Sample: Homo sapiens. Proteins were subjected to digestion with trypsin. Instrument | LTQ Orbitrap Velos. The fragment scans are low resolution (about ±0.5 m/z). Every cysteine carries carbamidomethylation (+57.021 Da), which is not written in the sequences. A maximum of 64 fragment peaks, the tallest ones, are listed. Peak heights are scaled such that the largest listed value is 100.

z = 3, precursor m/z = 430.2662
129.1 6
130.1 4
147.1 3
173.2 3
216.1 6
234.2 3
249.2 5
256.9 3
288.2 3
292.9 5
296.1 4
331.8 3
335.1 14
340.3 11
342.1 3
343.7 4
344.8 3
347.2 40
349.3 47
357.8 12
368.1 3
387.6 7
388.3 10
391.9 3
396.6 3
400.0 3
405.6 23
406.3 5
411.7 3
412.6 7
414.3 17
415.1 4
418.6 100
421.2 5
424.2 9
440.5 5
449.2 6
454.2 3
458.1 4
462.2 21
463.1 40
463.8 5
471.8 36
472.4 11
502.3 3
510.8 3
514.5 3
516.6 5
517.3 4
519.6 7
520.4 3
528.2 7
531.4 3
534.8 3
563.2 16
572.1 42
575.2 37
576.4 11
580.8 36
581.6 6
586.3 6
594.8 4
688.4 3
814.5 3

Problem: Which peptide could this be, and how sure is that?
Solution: KKKESILDLSK
Est. probability: 0.99

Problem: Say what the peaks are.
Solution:
m/z 147.1: y1
m/z 288.2: y5^2
m/z 347.2: y3
m/z 357.8: b6^2
m/z 388.3: y7^2
m/z 405.6: b7-NH3^2 or b7-H2O^2
m/z 414.3: b7^2
m/z 424.2: prec-H2O^3
m/z 462.2: y4
m/z 471.8: b8^2
m/z 563.2: b10-H2O^2 or b10-NH3^2
m/z 572.1: b10^2
m/z 575.2: y5
m/z 580.8: y10^2
m/z 688.4: y6